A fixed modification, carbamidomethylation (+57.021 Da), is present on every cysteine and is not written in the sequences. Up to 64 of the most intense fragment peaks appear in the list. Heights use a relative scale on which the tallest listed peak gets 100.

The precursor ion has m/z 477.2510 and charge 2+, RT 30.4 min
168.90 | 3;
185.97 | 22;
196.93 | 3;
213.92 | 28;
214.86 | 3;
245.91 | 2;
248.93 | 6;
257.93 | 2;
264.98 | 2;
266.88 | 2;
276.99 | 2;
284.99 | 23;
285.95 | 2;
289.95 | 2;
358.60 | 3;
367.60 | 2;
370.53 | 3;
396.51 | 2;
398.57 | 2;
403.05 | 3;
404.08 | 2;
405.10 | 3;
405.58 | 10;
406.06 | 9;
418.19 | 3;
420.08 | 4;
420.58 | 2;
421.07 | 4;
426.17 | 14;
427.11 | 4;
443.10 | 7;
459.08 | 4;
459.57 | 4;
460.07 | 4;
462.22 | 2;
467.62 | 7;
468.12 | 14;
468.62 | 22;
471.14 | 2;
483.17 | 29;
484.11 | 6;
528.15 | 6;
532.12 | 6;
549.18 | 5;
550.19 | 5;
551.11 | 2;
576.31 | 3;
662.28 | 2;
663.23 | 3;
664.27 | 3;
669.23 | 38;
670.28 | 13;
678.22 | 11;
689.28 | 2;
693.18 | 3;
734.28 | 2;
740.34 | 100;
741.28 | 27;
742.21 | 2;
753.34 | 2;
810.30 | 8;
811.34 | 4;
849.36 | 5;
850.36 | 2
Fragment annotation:
- 426.17: y4
- 483.17: y5 +G
- 669.23: y6 +W
- 740.34: y7 +A
- 284.99: b3 +NVA
- 471.14: b4 +W
- 528.15: b5 +G
- 196.93: b2-NH3
- 664.27: b7-H2O
- 185.97: a2
- 443.10: a4
- 213.92: b2 or y4++
- 468.12: prec-H2O++
- 427.11: y4 iso1
- 484.11: y5 iso1
- 670.28: y6 iso1
- 741.28: y7 iso1
Proposed peptide: NVAWGPGPR
Estimated confidence: 98%
Modified residues: none
Precursor error: -0.5 ppm
Order not shown by the fragments: N1-V2, P6-R9

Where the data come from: The sample comes from Rhizobium cf. leguminosarum. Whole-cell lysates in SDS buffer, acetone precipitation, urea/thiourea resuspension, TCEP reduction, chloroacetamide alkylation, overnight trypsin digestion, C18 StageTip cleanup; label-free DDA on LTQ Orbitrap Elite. Experimental condition: material: whole cell lysate; treatment: sulfoquinovose. For digestion, trypsin was used. Instrument: LTQ Orbitrap Elite (fragmentation by CID). Fragment m/z values are accurate only to about 0.5.